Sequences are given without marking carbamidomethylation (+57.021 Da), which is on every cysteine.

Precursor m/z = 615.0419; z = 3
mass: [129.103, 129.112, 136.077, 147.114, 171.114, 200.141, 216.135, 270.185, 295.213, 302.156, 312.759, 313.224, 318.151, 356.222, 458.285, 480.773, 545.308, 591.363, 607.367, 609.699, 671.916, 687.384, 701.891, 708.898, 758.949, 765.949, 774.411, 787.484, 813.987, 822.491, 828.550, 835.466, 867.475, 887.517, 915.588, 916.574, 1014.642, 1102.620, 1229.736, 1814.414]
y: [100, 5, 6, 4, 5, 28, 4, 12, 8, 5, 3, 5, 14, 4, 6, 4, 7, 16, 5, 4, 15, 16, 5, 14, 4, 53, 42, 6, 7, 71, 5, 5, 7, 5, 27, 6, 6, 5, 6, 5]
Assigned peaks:
m/z 147.114: y1 +K
m/z 216.135: y4^2 +GQV
m/z 828.550: y7 +KIR
m/z 915.588: y8 +S
m/z 458.285: y8^2
m/z 1014.642: y9 +V
m/z 1229.736: y11 +NT
m/z 671.916: y12^2 +L
m/z 765.949: y14^2 +GM
m/z 822.491: y15^2 +L
m/z 591.363: y16^3 +K
m/z 200.141: b2 +AK
m/z 313.224: b3 +L
m/z 129.103: y1-H2O
m/z 813.987: y15-NH3^2
m/z 295.213: b3-H2O
m/z 171.114: int(LG)
m/z 302.156: int(LGM)
Top hit: AKLGMLNTVSKIRGQVK
Conf.: 99%
Elemental formula: C80H147N25O22S
Calculated monoisotopic mass: 1842.0873 Da
Precursor mass error: +9.0 ppm
Bond coverage: 10 of 16
Organism: Homo sapiens
Neutral mass: 1842.104 Da
Order not fixed by the main ion series: G4-M5, N7-T8, K11-R13, G14-V16

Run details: The sample analysed here came from Homo sapiens. Enzyme used for proteolysis: trypsin. The fragments were produced by HCD.